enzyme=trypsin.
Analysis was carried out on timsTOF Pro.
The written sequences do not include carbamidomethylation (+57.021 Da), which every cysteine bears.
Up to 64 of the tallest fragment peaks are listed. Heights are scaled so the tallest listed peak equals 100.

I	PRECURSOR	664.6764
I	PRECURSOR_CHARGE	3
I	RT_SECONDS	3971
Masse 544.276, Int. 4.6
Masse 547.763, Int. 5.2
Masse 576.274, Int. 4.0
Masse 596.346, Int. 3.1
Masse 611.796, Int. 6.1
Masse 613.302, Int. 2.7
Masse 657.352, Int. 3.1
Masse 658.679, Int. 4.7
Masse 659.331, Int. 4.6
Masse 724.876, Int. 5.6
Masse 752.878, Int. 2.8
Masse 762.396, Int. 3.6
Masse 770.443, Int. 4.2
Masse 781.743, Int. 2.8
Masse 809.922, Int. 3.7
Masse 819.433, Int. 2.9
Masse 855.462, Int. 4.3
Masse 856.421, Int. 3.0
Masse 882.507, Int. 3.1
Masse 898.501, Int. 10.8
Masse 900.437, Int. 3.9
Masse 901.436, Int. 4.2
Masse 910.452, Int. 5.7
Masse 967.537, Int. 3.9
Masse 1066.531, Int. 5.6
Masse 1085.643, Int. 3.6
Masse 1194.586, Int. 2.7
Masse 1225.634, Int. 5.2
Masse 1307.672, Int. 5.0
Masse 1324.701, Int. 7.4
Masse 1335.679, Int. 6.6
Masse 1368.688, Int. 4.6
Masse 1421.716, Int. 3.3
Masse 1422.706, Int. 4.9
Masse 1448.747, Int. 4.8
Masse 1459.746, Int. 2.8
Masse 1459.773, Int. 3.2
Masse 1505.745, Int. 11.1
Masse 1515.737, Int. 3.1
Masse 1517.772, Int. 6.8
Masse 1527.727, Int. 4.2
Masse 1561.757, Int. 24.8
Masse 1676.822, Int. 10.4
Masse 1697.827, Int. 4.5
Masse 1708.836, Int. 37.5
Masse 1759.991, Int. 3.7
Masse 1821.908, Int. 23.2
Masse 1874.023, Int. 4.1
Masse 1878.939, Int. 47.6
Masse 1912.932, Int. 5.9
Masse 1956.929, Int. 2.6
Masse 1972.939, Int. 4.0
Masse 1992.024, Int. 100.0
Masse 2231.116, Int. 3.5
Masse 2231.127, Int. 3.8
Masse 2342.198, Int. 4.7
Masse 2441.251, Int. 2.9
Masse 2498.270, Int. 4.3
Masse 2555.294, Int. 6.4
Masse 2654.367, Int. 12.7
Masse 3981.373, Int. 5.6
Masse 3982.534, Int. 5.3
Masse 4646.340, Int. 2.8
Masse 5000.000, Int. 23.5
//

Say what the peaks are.
544.276 y4
657.352 y5
770.443 y6
898.501 y8
752.878 y14++
1561.757 y15
1708.836 y16
1821.908 y17
1878.939 y18
900.437 b9
547.763 b11++
576.274 b12++
611.796 b13++
1448.747 b15
724.876 b15++
659.331 b14-H2O++
1517.772 b16-H2O
658.679 parent-H2O+++
1992.024 parent
901.436 b9 13C

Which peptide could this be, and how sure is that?
IGIFGHSMGGHGALISYFK
Certainty: confident
Also possible: none found

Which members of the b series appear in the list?
b9, b11, b12, b13 and b15.

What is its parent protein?
S-formylglutathione hydrolase (EDS130_LOCUS14540, A0A814KXR9, Adineta ricciae), residues 146 to 164; the same sequence is also encoded elsewhere (other genes: 1).

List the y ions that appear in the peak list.
y4, y5, y6, y8, y14, y15, y16, y17 and y18.